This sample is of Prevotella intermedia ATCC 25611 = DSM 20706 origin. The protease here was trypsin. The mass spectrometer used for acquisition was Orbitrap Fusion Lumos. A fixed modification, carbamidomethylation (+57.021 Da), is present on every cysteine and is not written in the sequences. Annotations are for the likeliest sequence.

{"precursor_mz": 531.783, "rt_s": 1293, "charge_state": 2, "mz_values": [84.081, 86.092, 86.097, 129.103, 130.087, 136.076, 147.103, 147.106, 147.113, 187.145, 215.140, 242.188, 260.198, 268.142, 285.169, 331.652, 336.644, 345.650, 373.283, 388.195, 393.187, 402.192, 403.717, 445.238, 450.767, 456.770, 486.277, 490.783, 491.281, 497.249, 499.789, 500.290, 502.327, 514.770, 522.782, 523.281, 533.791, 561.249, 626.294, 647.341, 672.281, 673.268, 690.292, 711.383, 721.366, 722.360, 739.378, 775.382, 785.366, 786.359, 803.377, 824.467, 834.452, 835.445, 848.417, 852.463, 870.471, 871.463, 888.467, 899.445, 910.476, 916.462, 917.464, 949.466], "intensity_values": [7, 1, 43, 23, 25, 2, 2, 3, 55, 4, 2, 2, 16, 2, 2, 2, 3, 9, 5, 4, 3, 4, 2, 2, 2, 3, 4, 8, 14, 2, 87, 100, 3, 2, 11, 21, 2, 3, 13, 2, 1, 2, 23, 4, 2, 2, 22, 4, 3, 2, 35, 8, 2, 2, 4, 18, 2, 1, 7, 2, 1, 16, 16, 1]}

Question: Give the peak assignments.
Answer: {"imm(K-NH3)": 84.081, "imm(L/I)": 86.097, "y1-H2O": 129.103, "y1-NH3": 130.087, "y1": 147.113, "y2-H2O": 242.188, "y2": 260.198, "b2-NH3": 268.142, "b2": 285.169, "b5-H2O++": 336.644, "b5++": 345.650, "y3": 373.283, "b6-H2O++": 393.187, "b6++": 402.192, "b4-CH4SO": 497.249, "precursor-CH4SO++": 499.789, "precursor-CH4SO++ isotope": 500.290, "y4": 502.327, "precursor-H2O++": 522.782, "b4": 561.249, "b5-CH4SO": 626.294, "b5-H2O": 672.281, "b5-NH3": 673.268, "b5": 690.292, "b6-CH4SO": 739.378, "a6": 775.382, "b6-H2O": 785.366, "b6": 803.377, "b7-CH4SO": 852.463, "a7": 888.467, "b7": 916.462, "b7 isotope": 917.464}

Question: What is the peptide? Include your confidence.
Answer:
* QRM(ox)EELIK | confident